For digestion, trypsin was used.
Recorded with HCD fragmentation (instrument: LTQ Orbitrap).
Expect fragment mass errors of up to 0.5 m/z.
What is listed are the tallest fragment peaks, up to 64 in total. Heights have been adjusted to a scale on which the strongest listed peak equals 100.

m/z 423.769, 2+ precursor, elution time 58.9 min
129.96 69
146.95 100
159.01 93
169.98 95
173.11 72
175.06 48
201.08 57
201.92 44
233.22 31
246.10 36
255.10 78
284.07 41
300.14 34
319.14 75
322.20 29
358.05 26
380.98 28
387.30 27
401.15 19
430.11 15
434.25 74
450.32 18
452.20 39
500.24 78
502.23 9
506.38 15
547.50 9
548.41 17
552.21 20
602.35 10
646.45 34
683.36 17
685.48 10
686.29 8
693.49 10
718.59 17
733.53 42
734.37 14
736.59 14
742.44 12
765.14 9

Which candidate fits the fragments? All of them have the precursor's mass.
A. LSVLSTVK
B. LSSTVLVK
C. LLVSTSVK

A, sequence LSVLSTVK. Match counts for b and y ions: 9 for A, 5 for B and 4 for C.

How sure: near certain, 99%
Fragment annotation: 146.95 = y1; 173.11 = a2; 201.08 = b2; 246.10 = y2; 300.14 = b3; 434.25 = y4; 500.24 = b5; 646.45 = y6; 733.53 = y7; 734.37 = y7 13C